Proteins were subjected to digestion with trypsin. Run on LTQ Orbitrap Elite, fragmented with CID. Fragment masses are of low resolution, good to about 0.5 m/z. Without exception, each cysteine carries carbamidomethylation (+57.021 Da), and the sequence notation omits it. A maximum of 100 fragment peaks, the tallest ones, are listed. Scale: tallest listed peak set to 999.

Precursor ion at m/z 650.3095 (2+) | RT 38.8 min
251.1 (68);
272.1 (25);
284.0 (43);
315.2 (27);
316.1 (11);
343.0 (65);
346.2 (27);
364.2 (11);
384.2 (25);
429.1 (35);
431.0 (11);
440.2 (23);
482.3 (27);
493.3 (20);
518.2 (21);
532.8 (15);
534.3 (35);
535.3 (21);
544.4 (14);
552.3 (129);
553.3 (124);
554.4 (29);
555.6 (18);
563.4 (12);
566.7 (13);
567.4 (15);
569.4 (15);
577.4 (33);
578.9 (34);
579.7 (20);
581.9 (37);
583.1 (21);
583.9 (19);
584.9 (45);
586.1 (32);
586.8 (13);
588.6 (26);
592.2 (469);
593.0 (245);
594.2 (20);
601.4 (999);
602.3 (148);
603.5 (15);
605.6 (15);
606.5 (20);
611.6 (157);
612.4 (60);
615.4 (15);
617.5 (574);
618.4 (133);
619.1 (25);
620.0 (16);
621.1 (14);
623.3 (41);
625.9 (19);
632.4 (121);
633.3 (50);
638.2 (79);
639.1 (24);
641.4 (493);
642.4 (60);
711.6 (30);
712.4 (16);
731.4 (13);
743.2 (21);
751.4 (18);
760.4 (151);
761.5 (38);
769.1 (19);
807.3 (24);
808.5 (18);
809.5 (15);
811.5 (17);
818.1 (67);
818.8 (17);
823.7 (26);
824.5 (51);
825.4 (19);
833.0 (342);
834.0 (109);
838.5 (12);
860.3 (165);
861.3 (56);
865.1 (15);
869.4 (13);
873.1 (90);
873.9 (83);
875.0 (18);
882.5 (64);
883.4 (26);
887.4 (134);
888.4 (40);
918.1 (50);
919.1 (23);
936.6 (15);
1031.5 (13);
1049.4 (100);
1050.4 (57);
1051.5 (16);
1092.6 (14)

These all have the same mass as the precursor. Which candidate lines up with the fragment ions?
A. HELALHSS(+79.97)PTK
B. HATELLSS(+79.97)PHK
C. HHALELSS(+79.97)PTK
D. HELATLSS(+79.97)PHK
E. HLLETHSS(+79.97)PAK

Select E (HLLETHSS(+79.97)PAK).

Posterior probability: 98%
Interpreted peaks:
601.4 → prec-H3PO4(2+)
641.4 → prec-H2O(2+)
887.4 → b8-H3PO4
1049.4 → y9
251.1 → b2
1050.4 → y9 isotope
888.4 → b8-H3PO4 isotope
315.2 → y3
346.2 → b3-H2O
482.3 → y4
384.2 → y4-H3PO4
807.3 → y7
493.3 → b4